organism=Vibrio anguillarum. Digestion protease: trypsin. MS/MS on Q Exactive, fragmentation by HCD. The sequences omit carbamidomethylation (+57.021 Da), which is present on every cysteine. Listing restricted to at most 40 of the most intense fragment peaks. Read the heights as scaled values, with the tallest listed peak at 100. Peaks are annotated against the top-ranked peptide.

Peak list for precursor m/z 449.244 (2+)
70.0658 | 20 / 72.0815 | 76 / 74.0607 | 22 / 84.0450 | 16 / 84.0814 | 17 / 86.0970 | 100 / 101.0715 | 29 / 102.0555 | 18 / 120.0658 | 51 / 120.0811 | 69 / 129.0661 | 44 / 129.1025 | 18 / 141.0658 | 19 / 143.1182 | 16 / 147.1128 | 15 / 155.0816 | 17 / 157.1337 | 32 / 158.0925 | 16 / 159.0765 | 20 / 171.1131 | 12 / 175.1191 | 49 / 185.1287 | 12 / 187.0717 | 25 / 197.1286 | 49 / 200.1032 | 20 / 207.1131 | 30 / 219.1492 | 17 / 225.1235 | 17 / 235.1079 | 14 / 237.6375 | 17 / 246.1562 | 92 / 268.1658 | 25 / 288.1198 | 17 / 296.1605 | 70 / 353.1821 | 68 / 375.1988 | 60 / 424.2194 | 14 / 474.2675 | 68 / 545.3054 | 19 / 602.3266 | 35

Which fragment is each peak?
[(86.0970, "imm L/I"), (246.1562, "y2"), (72.0815, "imm V"), (296.1605, "b3"), (353.1821, "b4"), (474.2675, "y4"), (375.1988, "y3"), (175.1191, "y1"), (197.1286, "a2"), (129.0661, "internal-AG"), (602.3266, "y6"), (157.1337, "internal-LA-CO"), (207.1131, "b2-H2O"), (101.0715, "imm Q"), (268.1658, "a3"), (200.1032, "internal-AGA"), (545.3054, "y5"), (102.0555, "imm E"), (237.6375, "y4(2+)"), (225.1235, "b2"), (84.0450, "a1"), (143.1182, "internal-AV-CO"), (158.0925, "y1-NH3"), (424.2194, "b5"), (185.1287, "internal-LA"), (171.1131, "internal-AV")]

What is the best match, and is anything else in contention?
(pyro)-QLAGAVEAR (99%)

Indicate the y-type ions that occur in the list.
y1, y2, y3, y4, y5 and y6.

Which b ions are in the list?
b2, b3, b4 and b5.